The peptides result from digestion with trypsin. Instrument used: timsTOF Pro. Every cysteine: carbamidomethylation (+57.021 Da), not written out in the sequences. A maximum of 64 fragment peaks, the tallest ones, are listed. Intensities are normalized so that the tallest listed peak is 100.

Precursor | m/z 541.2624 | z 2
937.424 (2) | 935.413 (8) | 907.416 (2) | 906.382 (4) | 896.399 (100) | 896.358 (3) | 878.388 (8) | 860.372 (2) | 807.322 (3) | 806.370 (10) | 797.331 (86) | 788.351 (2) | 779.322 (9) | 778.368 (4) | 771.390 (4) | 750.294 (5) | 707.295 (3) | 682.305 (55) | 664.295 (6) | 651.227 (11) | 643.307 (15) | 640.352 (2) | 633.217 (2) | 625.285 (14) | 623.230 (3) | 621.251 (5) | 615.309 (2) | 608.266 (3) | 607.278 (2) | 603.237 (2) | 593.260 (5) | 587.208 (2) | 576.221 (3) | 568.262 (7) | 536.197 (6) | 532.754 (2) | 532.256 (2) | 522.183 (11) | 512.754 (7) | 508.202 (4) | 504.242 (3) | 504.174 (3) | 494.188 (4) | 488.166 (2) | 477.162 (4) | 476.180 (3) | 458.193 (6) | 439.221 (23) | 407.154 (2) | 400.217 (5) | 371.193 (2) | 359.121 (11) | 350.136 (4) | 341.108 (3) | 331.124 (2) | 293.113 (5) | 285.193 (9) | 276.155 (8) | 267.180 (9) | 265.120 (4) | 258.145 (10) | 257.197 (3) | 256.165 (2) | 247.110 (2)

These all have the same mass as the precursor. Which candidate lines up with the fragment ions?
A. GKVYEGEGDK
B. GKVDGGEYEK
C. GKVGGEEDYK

GKVDGGEYEK (B).

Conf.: 0.99
Fragment assignments: 896.399 y8, 797.331 y7, 682.305 y6, 439.221 y3, 643.307 b7, 625.285 y5, 359.121 int. DGGE, 258.145 y2-H2O, 806.370 b8, 267.180 b3-H2O, 779.322 y7-H2O, 285.193 b3, 276.155 y2, 935.413 b9, 878.388 y8-H2O, 568.262 y4, 512.754 y9 2+, 664.295 y6-H2O, 293.113 int. EY, 400.217 b4, 350.136 int. GEY, 265.120 int. EY-CO, 504.242 y9-NH3 2+, 257.197 a3, 608.266 y5-NH3, 615.309 a7, 532.754 parent-NH3 2+, 907.416 a9, 607.278 y5-H2O, 407.154 int. GGEY, 532.256 parent-H2O 2+, 788.351 b8-H2O